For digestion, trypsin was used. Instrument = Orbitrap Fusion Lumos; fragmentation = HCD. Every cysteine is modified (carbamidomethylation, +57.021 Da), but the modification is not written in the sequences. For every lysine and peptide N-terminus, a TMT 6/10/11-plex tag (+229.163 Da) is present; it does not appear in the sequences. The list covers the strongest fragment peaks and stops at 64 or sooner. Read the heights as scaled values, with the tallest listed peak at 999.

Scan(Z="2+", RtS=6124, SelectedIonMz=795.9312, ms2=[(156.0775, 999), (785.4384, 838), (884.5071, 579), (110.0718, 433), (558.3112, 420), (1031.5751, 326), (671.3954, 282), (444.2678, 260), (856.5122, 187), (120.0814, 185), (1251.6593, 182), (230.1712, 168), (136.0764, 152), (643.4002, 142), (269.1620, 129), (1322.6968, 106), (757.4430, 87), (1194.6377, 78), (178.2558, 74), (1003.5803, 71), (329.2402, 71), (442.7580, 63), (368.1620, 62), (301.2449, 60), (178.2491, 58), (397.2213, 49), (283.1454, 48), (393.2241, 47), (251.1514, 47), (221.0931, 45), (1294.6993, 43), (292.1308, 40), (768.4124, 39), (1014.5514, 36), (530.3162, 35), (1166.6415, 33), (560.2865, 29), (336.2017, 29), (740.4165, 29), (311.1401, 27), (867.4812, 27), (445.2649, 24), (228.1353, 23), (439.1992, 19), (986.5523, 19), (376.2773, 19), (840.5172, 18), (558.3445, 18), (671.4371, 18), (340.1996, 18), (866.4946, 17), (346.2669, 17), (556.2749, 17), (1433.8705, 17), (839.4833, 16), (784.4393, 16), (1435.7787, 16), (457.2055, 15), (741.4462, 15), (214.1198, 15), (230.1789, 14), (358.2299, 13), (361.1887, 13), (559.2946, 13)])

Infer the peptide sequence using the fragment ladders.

The precursor's neutral mass is 1589.848 Da, given m/z 795.9312 and charge 2+.

From a start of water plus a proton (19.018), the y ions read from the C-terminal end:
y1 156.0775: +137.0597 = H
y2 269.1620: +113.0845 = L/I
y3 340.1996: +71.0376 = A
y4 397.2213: +57.0217 = G
y5 560.2865: +163.0652 = Y
Intact peptide (MH+) less the final y ion: 1030.57 = an unresolved gap

The b series is read from the N-terminus and starts from a proton (1.007):
b1 329.2402: +328.2329 = V with the terminal +229.16
b2 444.2678: +115.0276 = D
b3 558.3112: +114.0434 = N
b4 671.3954: +113.0842 = L/I
b5 785.4384: +114.0430 = N
b6 884.5071: +99.0687 = V
b7 1031.5751: +147.0680 = F
b8 1194.6377: +163.0626 = Y
b9 1251.6593: +57.0216 = G
b10 1322.6968: +71.0375 = A
b11 1435.7787: +113.0819 = L/I
Difference between MH+ less water and the last b ion: 137.07 = H

VDNINVFYGAIH, calculated mass 1589.840 Da, is the peptide that was matched. The steps do not tell L from I, so the letters chosen there are not shown by the ladders.

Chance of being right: 0.99
Fragment matches: 110.07 = immonium H, 120.08 = immonium F, 136.08 = immonium Y, 156.08 = y1+, 214.12 = internal-NV, 221.09 = internal-YG, 228.14 = internal-NI, 230.17 = whole tag, 251.15 = y2-H2O+, 269.16 = y2+, 283.15 = internal-FY-CO, 292.13 = internal-YGA, 301.24 = a1+, 311.14 = internal-FY, 329.24 = b1+, 340.20 = y3+, 361.19 = internal-NVF, 368.16 = internal-FYG, 397.22 = y4+, 439.20 = internal-FYGA, 444.27 = b2+, 457.21 = internal-DNIN, 530.32 = a3+, 558.31 = b3+, 560.29 = y5+, 643.40 = a4+, 671.40 = b4+, 757.44 = a5+, 768.41 = b5-NH3+, 785.44 = b5+, 856.51 = a6+, 866.49 = b6-H2O+, 867.48 = b6-NH3+, 884.51 = b6+, 1003.58 = a7+, 1014.55 = b7-NH3+, 1031.58 = b7+, 1166.64 = a8+, 1194.64 = b8+, 1251.66 = b9+, 1294.70 = a10+, 1322.70 = b10+, 1435.78 = b11+